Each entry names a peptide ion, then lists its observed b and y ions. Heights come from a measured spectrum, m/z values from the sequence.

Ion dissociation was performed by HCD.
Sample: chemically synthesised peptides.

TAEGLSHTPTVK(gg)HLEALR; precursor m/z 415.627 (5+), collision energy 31
173.092	100 (b2)
175.119	29 (y1)
288.203	8 (y2)
301.187	6 (y5²⁺)
302.135	4 (b3)
359.156	5 (b4)
359.240	35 (y3)
369.716	43 (y6²⁺)
426.582	13 (y10³⁺)
488.283	56 (y4)
490.785	39 (y7²⁺)
498.243	3 (b10²⁺)
505.951	6 (y12³⁺)
534.962	12 (y13³⁺)
540.320	20 (y8²⁺)
572.657	18 (y14³⁺)
590.844	13 (y9²⁺)
591.664	24 (y15³⁺)
601.367	62 (y5)
634.678	6 (y16³⁺)
639.370	56 (y10²⁺)
689.894	16 (y11²⁺)
738.426	57 (y6)
980.564	6 (y7)

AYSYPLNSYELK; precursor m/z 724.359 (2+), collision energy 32
147.113	5 (y1)
235.108	60 (b2)
260.197	10 (y2)
322.140	41 (b3)
389.239	5 (y3)
482.261	33 (y8²⁺)
552.303	8 (y4)
563.793	6 (y9²⁺)
639.335	11 (y5)
753.378	19 (y6)
866.462	11 (y7)
963.515	100 (y8)
1126.578	9 (y9)
1213.610	19 (y10)

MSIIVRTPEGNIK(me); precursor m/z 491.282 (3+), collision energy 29
161.128	3 (y1)
219.080	9 (b2)
332.164	2 (b3)
445.277	3 (y4)
464.764	4 (y8²⁺)
514.298	26 (y9²⁺)
570.840	59 (y10²⁺)
627.382	55 (y11²⁺)
670.898	100 (y12²⁺)
772.420	2 (y7)

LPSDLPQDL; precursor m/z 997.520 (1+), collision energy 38
132.102	8 (y1)
211.144	16 (b2)
247.129	3 (y2)
298.176	6 (b3)
375.187	11 (y3)
413.203	100 (b4)
472.240	45 (y4)
526.287	9 (b5)
585.324	2 (y5)

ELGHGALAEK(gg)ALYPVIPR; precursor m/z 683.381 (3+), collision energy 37
175.119	10 (y1)
243.134	2 (b2)
272.172	19 (y2)
283.140	1 (b6²⁺)
291.192	11 (y5²⁺)
385.256	7 (y3)
437.214	6 (b4)
484.324	8 (y4)
494.236	4 (b5)
565.273	15 (b6)
581.377	100 (y5)
596.309	2 (b11²⁺)
678.357	15 (b7)
744.440	46 (y6)
749.394	13 (b8)
857.524	32 (y7)
878.437	15 (b9)
928.561	24 (y8)
1120.575	2 (b10)
1191.612	2 (b11)